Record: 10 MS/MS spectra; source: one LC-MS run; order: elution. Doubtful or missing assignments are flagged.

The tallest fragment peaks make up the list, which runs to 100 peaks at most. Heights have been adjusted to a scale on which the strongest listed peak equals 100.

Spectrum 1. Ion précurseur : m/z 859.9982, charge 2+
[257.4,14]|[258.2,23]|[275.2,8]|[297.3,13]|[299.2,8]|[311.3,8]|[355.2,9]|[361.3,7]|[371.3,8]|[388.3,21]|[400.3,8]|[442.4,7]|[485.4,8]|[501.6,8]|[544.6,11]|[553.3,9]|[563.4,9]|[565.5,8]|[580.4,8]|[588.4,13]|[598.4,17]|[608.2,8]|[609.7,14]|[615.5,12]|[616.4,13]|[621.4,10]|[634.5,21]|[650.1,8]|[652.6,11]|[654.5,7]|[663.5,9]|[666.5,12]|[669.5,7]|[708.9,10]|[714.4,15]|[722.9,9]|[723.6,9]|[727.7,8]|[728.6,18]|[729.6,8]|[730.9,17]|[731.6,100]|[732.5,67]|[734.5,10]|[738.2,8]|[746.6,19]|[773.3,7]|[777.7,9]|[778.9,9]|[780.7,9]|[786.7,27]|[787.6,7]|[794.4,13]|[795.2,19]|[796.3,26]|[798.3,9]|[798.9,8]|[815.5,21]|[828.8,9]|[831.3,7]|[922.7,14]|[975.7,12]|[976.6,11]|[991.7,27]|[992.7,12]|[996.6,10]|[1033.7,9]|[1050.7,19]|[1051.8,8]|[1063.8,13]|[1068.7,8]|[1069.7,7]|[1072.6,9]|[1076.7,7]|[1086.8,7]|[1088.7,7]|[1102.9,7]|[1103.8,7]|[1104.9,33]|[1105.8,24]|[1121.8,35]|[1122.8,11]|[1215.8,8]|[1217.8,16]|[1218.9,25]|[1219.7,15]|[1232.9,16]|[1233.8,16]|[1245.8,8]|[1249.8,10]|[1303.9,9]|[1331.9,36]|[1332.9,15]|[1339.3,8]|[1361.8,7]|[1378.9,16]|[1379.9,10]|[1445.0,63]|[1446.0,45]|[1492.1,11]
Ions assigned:
388.3,y3 +LQK
501.6,y4 +L
615.5,y5 +N
728.6,y6 +I
922.7,y7 +H[Carbamidomethyl]
1050.7,y8 +Q
1121.8,y9 +A
1249.8,y10 +Q
1378.9,y11 +E
1492.1,y12 +I
746.6,y12^2
796.3,y13^2 +V
669.5,b6
991.7,b8 +QH[Carbamidomethyl]
1104.9,b9 +I
1218.9,b10 +N
1331.9,b11 +L
1445.0,b12 +L
257.4,y2-H2O
1033.7,y8-NH3
1103.8,y9-H2O
1232.9,y10-NH3
1361.8,y11-NH3
580.4,b5-H2O
652.6,b6-NH3
1086.8,b9-H2O
442.4,a4
1076.7,a9
1303.9,a11
729.6,y6+i
992.7,b8+i
1051.8,y8+i
1105.8,b9+i
1122.8,y9+i
1219.7,b10+i
1332.9,b11+i
1379.9,y11+i
1446.0,b12+i
What it could be: {"KVIEQAQH[Carbamidomethyl]INLLQK": "90%"}

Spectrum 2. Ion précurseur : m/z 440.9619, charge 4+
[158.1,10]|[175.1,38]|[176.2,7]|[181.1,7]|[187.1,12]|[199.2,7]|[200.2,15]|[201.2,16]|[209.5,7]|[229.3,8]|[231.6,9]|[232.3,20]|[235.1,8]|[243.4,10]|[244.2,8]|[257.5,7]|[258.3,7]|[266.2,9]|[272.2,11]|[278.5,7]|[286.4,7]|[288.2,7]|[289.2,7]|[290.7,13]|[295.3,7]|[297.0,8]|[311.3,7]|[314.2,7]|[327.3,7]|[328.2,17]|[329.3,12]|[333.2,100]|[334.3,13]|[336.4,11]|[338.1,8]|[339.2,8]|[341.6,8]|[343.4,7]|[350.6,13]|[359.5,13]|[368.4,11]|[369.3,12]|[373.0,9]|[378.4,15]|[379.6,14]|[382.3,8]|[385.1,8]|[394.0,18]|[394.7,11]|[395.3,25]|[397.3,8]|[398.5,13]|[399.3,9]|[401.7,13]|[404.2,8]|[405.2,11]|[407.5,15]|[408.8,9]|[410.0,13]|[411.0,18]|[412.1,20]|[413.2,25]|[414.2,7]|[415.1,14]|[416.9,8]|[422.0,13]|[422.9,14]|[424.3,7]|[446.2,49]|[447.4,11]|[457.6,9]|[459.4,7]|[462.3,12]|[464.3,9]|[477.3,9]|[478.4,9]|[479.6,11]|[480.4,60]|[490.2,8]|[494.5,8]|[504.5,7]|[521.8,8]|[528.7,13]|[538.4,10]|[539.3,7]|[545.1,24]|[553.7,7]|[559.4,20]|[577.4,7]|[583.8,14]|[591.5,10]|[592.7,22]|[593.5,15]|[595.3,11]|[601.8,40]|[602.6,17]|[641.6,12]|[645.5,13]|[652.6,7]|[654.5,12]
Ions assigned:
175.1,y1 +R
232.3,y2 +G
480.4,y4 +FT
595.3,y5 +D
601.8,y10^2
446.2,b4
559.4,b5 +I
413.2,b7^2 +DE[Cation:Na]
583.8,b10^2 +VNQ
333.2,y3 or b3
447.4,b4+i
What it could be: {"M[Oxidation]KGLIDEVNQDFTGR and a sodium ion in place of a proton (+21.982 Da), position not fixed by the fragments": "90%"}

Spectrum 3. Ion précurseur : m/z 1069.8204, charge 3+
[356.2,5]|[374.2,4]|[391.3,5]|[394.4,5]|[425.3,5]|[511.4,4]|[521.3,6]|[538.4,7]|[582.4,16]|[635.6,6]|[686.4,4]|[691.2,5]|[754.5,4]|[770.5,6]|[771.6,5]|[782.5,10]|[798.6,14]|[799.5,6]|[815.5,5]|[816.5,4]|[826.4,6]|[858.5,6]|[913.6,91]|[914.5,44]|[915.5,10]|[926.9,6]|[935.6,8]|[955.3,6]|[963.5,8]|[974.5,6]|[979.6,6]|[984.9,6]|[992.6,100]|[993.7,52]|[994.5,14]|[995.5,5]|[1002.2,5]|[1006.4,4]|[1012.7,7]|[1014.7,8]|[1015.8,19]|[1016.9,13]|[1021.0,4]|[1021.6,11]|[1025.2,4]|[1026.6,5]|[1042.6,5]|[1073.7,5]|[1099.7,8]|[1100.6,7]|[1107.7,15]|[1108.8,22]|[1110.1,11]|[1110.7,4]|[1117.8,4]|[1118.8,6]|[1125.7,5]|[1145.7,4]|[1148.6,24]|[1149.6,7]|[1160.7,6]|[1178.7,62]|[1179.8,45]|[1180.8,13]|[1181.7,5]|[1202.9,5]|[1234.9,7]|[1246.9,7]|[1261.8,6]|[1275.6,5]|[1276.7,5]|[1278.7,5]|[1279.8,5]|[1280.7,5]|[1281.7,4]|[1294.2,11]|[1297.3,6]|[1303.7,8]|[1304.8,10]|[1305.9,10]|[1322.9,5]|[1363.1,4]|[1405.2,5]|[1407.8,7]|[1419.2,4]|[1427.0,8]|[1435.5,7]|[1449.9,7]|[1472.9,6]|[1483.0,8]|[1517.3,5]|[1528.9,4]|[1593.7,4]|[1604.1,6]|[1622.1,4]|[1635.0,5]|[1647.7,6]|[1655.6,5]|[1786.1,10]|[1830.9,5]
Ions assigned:
425.3,y3 +YSR
538.4,y4 +L
935.6,y7 +SYF
992.6,y8 +G
1107.7,y9 +D
1178.7,y10 +A
356.2,b3 +ARQ
582.4,b5 +PE
798.6,b7 +SE
913.6,b8 +D
1015.8,b18^2
1108.8,b20^2 +AD
1517.3,b27^2
1160.7,y10-H2O
1304.8,y23-H2O^2
799.5,b7+i
914.5,b8+i
993.7,y8+i
1179.8,y10+i
What it could be: {"ARQPESEDKYGTTTSQLDADGSYFLYSR with a sodium ion in place of a proton (+21.982 Da) (unlocalised)": "90%"}

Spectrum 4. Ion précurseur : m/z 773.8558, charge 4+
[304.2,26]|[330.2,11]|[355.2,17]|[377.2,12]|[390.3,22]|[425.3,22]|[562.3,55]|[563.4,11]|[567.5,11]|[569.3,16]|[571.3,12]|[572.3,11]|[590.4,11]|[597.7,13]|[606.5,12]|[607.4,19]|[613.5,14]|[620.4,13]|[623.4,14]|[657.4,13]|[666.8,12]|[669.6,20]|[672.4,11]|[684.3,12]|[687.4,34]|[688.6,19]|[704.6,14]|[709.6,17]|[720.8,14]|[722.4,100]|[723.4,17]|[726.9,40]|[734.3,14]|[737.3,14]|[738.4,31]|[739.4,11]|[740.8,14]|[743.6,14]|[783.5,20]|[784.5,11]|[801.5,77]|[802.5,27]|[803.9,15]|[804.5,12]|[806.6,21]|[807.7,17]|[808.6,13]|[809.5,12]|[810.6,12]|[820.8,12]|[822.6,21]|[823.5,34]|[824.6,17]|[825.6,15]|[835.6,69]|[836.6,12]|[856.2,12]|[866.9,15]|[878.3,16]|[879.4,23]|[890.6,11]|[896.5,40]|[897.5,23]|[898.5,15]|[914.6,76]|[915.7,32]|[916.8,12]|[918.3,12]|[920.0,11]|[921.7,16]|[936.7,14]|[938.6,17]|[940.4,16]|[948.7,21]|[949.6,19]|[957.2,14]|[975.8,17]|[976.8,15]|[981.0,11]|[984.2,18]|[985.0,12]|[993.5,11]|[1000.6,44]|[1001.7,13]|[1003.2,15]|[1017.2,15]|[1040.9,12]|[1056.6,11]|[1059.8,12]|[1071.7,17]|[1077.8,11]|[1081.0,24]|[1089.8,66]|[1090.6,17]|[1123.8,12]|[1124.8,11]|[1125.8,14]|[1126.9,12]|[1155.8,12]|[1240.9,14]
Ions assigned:
390.3,y3 +NTR
562.3,y5 +GD
722.4,y6 +C[Carbamidomethyl]
835.6,y7 +L
948.7,y8 +L
878.3,y14^2
984.2,y16^2 +PD
1089.8,y18^2 +PN
425.3,b4
687.4,b6 +FD
801.5,b7 +N
914.6,b8 +L
726.9,b13^2
783.5,b7-H2O
896.5,b8-H2O
993.5,b9-H2O
723.4,y6+i
784.5,b7-H2O+i
802.5,b7+i
836.6,y7+i
915.7,b8+i
What it could be: {"HSTVFDNLPNPDDRKDYELLC[Carbamidomethyl]GDNTR with an M+1 precursor": "20%", "HSTVFDNLPN[Deamidated]PDDRKDYELLC[Carbamidomethyl]GDNTR": "15%", "HSTVFDNLPNPDDR[Deamidated]KDYELLC[Carbamidomethyl]GDNTR": "10%", "HSTVFDN[Deamidated]LPNPDDRKDYELLC[Carbamidomethyl]GDNTR": "10%", "none of these": "45%"}

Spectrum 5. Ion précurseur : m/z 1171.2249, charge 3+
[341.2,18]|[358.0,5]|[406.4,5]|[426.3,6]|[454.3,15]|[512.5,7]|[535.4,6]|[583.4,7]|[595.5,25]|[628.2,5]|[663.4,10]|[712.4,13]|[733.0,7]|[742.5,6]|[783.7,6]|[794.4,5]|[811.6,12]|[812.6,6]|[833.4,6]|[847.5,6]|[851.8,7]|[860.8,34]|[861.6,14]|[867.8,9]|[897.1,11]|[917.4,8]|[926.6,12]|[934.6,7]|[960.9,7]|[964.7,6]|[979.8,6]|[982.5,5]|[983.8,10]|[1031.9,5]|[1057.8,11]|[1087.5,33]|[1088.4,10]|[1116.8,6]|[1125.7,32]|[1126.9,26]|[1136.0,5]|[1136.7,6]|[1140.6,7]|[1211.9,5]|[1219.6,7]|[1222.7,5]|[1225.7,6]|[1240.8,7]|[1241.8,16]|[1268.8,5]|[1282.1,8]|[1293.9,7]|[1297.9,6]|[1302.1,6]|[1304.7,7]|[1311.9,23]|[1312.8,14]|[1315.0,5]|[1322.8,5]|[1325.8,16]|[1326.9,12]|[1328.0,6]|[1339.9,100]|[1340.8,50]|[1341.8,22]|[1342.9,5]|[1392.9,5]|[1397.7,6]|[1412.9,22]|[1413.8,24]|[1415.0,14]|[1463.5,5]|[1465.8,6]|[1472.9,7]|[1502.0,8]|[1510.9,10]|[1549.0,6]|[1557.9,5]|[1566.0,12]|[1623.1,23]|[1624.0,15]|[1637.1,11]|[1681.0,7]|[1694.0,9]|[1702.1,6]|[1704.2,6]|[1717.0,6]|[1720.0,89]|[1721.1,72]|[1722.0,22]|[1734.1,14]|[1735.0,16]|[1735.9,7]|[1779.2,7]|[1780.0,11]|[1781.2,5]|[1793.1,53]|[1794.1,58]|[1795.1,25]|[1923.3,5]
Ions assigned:
406.4,y3 +VC[Carbamidomethyl]K
535.4,y4 +E
1125.7,y9
1311.9,y11 +AD
1412.9,y12 +T
1623.1,y14 +PL
1720.0,y15 +P
860.8,y15^2
917.4,y16^2 +L
512.5,b4
583.4,b5 +A
811.6,b7 +EV
926.6,b8 +D
1339.9,b12
1566.0,b14 +PE
1793.1,b16 +NL
897.1,b16^2
1702.1,y15-H2O
1322.8,b12-NH3
663.4,b18^3 or y5
812.6,b7+i
1312.8,y11+i
1340.8,b12+i
1624.0,y14+i
1721.1,y15+i
1794.1,b16+i
What it could be: {"SHC[Propionamide]IAEVDKDAVPENLPPLTADFAEDKEVC[Carbamidomethyl]K": "70%", "none of these": "30%"}

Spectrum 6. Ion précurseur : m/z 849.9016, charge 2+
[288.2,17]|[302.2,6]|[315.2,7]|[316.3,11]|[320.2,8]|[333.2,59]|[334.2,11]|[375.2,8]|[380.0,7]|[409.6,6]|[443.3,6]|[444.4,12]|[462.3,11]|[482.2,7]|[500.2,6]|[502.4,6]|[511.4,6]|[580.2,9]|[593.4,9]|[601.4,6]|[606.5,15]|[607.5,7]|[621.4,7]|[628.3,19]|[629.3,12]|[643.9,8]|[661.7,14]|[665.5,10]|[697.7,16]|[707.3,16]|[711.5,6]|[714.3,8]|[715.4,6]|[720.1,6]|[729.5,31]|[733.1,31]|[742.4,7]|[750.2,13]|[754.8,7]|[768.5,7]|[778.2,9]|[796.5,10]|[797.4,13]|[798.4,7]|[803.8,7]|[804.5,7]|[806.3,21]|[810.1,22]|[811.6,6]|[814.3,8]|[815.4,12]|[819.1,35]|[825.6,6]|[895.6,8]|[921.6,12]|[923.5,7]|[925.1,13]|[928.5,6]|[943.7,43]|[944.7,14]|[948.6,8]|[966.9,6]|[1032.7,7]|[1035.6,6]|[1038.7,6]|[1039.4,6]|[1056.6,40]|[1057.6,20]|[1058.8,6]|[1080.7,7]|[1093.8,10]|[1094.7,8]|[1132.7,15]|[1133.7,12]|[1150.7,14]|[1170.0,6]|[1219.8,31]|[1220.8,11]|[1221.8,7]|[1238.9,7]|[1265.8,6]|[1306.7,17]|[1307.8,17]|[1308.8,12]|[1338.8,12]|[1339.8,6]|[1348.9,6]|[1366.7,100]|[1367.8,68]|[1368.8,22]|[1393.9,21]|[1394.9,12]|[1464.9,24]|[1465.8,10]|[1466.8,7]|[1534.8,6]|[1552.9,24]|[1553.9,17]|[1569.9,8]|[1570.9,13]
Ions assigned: -
What it could be: none found

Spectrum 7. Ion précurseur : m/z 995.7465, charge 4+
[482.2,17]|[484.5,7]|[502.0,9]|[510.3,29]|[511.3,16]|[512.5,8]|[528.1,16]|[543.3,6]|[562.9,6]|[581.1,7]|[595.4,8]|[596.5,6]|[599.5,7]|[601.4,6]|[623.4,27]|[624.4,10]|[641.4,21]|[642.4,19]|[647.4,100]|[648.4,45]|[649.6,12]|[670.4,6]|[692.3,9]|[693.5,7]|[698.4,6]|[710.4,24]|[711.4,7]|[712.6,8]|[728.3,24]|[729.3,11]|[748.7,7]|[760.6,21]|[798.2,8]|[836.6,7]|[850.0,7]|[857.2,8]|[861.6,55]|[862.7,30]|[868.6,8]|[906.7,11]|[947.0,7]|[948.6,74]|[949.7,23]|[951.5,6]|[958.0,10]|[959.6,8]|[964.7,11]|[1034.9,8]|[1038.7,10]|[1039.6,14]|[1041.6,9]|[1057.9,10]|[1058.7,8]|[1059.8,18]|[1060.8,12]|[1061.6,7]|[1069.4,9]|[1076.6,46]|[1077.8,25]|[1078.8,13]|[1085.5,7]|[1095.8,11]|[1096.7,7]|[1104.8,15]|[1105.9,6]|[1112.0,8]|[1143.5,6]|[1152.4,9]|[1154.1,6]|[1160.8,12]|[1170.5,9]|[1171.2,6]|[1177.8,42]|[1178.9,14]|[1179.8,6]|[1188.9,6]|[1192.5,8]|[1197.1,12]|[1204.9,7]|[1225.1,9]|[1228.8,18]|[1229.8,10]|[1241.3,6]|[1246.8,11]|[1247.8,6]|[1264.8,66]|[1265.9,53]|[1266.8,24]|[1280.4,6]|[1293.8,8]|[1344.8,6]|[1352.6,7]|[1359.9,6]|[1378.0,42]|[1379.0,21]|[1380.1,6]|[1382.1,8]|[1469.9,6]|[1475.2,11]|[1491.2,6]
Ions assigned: -
What it could be: none found

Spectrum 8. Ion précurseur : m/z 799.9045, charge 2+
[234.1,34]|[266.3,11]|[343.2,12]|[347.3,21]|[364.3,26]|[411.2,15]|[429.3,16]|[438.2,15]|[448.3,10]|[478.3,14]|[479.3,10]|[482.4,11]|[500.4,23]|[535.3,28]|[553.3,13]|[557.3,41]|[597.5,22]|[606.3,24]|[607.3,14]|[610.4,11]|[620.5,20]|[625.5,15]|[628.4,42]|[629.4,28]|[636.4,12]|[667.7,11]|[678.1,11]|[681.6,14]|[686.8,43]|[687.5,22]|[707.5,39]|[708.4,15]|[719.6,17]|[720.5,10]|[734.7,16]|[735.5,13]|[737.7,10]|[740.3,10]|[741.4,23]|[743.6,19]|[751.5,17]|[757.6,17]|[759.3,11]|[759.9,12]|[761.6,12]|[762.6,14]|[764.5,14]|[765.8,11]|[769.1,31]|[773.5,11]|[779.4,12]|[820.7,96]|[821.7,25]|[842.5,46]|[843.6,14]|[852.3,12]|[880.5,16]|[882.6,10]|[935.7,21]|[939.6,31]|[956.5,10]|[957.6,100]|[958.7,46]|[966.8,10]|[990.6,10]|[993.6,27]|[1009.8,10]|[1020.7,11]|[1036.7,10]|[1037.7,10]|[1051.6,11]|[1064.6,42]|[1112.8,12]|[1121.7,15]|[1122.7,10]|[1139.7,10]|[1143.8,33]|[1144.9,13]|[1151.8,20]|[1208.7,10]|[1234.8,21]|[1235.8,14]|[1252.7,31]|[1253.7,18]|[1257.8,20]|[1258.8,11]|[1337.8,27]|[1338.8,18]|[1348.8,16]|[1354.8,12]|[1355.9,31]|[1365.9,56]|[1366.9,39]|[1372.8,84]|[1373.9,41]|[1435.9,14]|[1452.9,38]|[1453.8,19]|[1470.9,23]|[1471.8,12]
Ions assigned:
234.1,y2 +SK
347.3,y3 +L
448.3,y4 +T
535.3,y5 +S
719.6,y7 +LA
820.7,y8 +T
935.7,y9 +D
1121.7,y10 +W
1235.8,y11 +N
1372.8,y12 +D[Cation:Na]
686.8,y12^2
743.6,y13^2 +L
364.3,b3 +LLD[Cation:Na]
478.3,b4 +N
779.4,b6 +WD
880.5,b7 +T
993.6,b8 +L
1064.6,b9 +A
1151.8,b10 +S
1252.7,b11 +T
1365.9,b12 +L
1452.9,b13 +S
1354.8,y12-H2O
1234.8,b11-H2O
636.4,a5
751.5,a6
1036.7,a9
1337.8,a12
821.7,y8+i
1122.7,y10+i
1253.7,b11+i
1366.9,b12+i
1373.9,y12+i
1453.8,b13+i
What it could be: {"LLDNWDTLASTLSK plus a sodium ion in place of a proton (+21.982 Da), site not determined": "90%"}

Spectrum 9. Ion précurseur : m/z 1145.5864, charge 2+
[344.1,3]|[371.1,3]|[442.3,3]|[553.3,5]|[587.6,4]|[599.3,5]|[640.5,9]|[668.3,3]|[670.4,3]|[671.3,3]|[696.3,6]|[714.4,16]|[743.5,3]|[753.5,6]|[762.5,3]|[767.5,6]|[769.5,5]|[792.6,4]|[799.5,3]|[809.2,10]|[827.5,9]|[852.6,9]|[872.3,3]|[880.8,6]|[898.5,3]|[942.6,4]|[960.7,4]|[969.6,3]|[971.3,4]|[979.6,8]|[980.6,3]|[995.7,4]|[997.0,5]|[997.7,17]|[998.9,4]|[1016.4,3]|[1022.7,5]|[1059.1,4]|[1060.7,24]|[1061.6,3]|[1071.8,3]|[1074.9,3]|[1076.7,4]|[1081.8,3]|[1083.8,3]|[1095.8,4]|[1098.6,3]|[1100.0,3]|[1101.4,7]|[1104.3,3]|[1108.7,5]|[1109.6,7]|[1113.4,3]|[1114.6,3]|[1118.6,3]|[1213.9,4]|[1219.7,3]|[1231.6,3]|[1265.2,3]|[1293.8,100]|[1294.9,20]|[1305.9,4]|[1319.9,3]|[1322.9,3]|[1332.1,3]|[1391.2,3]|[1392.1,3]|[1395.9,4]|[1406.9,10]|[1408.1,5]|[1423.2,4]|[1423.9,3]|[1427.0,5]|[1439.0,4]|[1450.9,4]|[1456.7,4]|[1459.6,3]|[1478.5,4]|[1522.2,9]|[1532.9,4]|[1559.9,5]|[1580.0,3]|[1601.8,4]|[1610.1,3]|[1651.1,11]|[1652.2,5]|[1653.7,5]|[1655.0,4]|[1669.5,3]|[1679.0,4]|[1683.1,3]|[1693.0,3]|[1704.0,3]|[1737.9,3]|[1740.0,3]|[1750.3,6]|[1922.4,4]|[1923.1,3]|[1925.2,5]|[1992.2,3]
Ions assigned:
753.5,y7
852.6,y8 +V
1022.7,y10 +GL
1293.8,y12 +PC[Propionamide]
1406.9,y13 +L
1060.7,y20^2
769.5,b8
997.7,b10 +DL
1737.9,b17
979.6,b10-H2O
1076.7,b11-H2O
969.6,a10
640.5,y6 or b7
1651.1,y15 or b16
980.6,b10-H2O+i
1294.9,y12+i
What it could be: {"AVPTGDVEDLPC[Propionamide]GLVLSSVGYK": "85%", "none of these": "15%"}

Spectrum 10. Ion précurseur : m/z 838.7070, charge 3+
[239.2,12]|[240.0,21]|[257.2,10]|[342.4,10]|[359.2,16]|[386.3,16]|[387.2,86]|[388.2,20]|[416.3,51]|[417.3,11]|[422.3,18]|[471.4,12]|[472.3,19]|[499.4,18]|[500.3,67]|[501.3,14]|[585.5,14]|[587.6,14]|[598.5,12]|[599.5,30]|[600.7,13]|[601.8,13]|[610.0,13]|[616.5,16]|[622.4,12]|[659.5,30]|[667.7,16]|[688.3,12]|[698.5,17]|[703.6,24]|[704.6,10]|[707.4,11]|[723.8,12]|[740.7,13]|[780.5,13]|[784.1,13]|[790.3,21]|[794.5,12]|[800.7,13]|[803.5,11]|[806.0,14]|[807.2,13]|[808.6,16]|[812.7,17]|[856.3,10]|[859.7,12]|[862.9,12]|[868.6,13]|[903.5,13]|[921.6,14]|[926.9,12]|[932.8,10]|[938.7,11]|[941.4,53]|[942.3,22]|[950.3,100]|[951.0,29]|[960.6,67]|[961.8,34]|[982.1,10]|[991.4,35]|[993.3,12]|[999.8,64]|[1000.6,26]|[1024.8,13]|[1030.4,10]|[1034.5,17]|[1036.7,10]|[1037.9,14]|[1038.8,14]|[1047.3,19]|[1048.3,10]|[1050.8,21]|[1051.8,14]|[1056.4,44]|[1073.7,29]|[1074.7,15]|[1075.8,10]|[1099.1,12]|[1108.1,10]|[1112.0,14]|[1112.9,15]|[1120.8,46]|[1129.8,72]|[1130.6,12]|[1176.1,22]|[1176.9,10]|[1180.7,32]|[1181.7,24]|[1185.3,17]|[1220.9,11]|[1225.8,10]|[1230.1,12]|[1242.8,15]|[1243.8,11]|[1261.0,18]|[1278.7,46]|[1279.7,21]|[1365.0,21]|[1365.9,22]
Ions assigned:
422.3,y3 +FQK
622.4,y5 +TV
808.6,y6 +W
1036.7,y9 +GNG
1180.7,y11 +GS
723.8,y13^2 +ID[Cation:Ca]
868.6,y15^2 +C[Carbamidomethyl]E
950.3,y16^2 +Y
999.8,y17^2 +V
1056.4,y18^2 +L
1129.8,y19^2 +F
1120.8,b19^2
239.2,b2-H2O
386.3,b3-H2O
387.2,b3-NH3
500.3,b4-NH3
257.2,b2 or y2-H2O
667.7,b10^2 or y12^2
388.2,b3-NH3+i
501.3,b4-NH3+i
1181.7,y11+i
What it could be: {"QQFLVYC[Carbamidomethyl]EIDGSGNGWTVFQK and a calcium ion in place of two protons (+37.947 Da), position not fixed by the fragments": "90%"}

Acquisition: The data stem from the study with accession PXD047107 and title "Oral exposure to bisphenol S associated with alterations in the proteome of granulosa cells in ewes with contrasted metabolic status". Origin (species): Ovis aries. Conditions of this sample: strain: Ile-de-France; material: granulosa cells from preovulatory follicles; fraction: gel band 3. Digestion of the proteins employed trypsin. Recorded on LTQ Orbitrap Velos. Expect fragment mass errors of up to 0.5 m/z.